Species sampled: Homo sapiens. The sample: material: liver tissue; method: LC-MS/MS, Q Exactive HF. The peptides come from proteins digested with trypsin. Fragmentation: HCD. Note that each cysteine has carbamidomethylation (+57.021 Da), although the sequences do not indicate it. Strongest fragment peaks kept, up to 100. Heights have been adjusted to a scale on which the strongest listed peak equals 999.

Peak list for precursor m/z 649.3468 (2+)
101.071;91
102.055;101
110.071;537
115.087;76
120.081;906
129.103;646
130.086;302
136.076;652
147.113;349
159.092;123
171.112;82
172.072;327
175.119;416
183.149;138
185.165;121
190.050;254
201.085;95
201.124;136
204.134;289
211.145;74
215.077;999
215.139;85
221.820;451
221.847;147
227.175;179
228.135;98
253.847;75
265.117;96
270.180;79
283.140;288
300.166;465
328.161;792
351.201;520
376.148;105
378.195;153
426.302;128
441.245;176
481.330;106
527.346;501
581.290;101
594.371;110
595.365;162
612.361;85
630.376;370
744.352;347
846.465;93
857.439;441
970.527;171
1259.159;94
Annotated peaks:
mz,ion
147.113,y1 +K
204.134,y2 +G
351.201,y3 +F
581.290,y5 +TE
744.352,y6 +Y
857.439,y7 +I
970.527,y8 +L
215.077,b2 +(carb)-GN
328.161,b3 +L
441.245,b4 +L
129.103,y1-18
130.086,y1-17
300.166,a3
227.175,internal-LL
228.135,internal-NL
265.117,internal-YT
102.055,E immonium
120.081,F immonium
136.076,Y immonium
Leading candidate: (carb)-GNLLIYTEFGK [0.99]
Modified residues: carbamylation on the N-terminus | Molecular formula: C60H92N14O18 | Theoretical neutral mass: 1296.6714 Da | Error: +5.9 ppm | Matched intensity: 58% | Cleavages seen: 8 of 10 | Protein: Homogentisate 1,2-dioxygenase (HGD, Q93099) | Taxon: Homo sapiens | Measured neutral mass: 1296.679 Da